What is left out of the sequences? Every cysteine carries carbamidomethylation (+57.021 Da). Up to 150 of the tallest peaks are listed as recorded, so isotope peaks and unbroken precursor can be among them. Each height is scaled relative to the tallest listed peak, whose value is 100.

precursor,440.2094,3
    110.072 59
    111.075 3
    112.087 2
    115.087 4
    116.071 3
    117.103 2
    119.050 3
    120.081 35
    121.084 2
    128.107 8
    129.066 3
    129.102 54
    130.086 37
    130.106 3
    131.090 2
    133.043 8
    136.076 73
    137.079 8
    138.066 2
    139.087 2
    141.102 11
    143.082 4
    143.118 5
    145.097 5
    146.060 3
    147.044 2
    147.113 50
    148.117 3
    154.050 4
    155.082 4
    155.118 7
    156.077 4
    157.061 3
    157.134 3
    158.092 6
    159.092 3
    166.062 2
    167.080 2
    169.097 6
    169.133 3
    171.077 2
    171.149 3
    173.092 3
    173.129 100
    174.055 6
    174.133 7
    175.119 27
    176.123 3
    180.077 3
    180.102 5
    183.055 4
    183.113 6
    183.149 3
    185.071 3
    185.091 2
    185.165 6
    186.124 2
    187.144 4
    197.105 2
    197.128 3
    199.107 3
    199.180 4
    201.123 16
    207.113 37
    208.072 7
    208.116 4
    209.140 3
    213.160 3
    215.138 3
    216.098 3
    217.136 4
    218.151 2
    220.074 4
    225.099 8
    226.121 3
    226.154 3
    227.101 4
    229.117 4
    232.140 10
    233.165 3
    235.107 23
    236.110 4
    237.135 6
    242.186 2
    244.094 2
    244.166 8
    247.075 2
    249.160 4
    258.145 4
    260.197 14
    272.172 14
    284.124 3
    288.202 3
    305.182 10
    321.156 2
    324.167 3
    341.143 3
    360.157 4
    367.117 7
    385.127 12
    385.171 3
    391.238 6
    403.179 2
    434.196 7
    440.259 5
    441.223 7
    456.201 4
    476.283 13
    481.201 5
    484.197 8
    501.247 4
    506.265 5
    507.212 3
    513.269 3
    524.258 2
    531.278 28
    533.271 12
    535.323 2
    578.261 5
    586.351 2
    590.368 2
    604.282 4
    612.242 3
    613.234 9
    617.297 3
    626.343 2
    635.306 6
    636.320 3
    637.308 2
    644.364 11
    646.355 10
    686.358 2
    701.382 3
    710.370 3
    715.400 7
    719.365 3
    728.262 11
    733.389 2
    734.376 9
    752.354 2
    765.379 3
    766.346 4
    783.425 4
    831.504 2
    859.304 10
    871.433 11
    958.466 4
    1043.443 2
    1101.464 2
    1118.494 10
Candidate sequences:
1) TVCSHVEN[Deamidated]MIK (99%)
Chemical formula: C54H91N15O19S2 | Monoisotopic mass: 1317.6057 Da | Precursor error: +0.5 ppm | Intensity explained: 40% | Measured neutral mass: 1317.606 Da
Peak labels: 147.113 = y1, 260.197 = y2, 391.238 = y3, 506.265 = y4, 635.306 = y5, 734.376 = y6, 871.433 = y7, 958.466 = y8, 1118.494 = y9, 201.123 = b2, 129.102 = y1-H2O, 130.086 = y1-NH3, 242.186 = y2-H2O, 617.297 = y5-H2O, 1101.464 = y9-NH3, 183.113 = b2-H2O, 284.124 = b5-H2O^2+, 173.129 = a2, 324.167 = internal SHV, 360.157 = internal N[Deamidated]MI, 367.117 = internal CSH-H2O, 385.127 = internal CSH, 481.201 = internal HVEN[Deamidated], 484.197 = internal VCSH, 110.072 = immonium H, 133.043 = immonium C(cam), 111.075 = immonium H isotope, 130.106 = y1-H2O isotope, 131.090 = y1-NH3 isotope, 148.117 = y1 isotope, 174.133 = a2 isotope

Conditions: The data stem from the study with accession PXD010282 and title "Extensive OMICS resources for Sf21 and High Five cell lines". The study's record names Spodoptera frugiperda and Trichoplusia ni. Sample conditions: strain: Sf21; material: cells; extract: tryptic peptides, high pH reversed-phase prefractionated; method: MaxQuant Andromeda peak list, HCD FTMS. The sample was digested using trypsin. These are deconvoluted peaks, so an ion of higher charge, the precursor included, can appear at its 1+ m/z.